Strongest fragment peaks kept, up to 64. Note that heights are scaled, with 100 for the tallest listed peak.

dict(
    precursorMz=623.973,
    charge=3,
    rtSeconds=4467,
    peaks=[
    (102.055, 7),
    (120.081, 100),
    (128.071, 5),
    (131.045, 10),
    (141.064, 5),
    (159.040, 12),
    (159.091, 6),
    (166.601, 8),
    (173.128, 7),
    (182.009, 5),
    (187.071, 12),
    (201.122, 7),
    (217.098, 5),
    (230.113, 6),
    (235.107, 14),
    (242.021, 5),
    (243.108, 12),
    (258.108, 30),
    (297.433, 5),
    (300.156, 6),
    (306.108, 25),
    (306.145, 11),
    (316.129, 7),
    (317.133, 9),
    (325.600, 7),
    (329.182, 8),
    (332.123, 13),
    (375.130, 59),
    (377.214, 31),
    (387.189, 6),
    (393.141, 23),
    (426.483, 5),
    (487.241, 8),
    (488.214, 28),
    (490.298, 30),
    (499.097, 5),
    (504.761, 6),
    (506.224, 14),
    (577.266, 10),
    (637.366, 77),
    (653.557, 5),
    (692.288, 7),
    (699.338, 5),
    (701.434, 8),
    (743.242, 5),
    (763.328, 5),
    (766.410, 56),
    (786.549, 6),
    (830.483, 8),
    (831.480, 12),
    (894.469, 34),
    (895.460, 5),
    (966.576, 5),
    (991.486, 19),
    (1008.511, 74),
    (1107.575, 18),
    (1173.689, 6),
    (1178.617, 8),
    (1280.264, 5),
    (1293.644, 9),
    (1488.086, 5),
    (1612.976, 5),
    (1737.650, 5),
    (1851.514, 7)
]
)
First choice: (carb)-DFSLADAVNQEFLTTR
Probability correct: 0.99
Elemental formula: C81H124N22O29
Calculated monoisotopic mass: 1868.8905 Da
Backbone bonds with an ion: 13 of 15
Protein match: Desmin (DES, P17661)
Location: 90-105
Residues the ladder does not order: T14-R16
Assigned peaks: imm. F = 120.08 | y5+ = 637.37 | y8+ = 1008.51 | b3-H2O+ = 375.13 | y6+ = 766.41 | y7+ = 894.47 | y3+ = 377.21 | y4+ = 490.30 | internal-QE = 258.11 | b4-H2O+ = 488.21 | b2+ = 306.11 | b3+ = 393.14 | y8-NH3+ = 991.49 | y9+ = 1107.58 | b4+ = 506.22 | internal-FS = 235.11 | internal-AD = 187.07 | b1+ = 159.04 | internal-NQ = 243.11 | a1+ = 131.05 | b5+ = 577.27 | y11+ = 1293.64 | y10+ = 1178.62 | b6+ = 692.29 | imm. E = 102.06 | internal-SL = 201.12 | internal-SL-CO = 173.13 | internal-SLAD = 387.19 | y8++ = 504.76 | internal-QE-CO = 230.11 | internal-LAD = 300.16 | b7+ = 763.33 | internal-FS-H2O = 217.10

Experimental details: organism=Homo sapiens. The sample: clinical group: histologically normal; time: adult; material: esophagus; extract: basic reversed-phase peptide fractionation; method: basic reversed-phase fractionation, LTQ Orbitrap Velos; fraction: 19. Acquired with HCD fragmentation.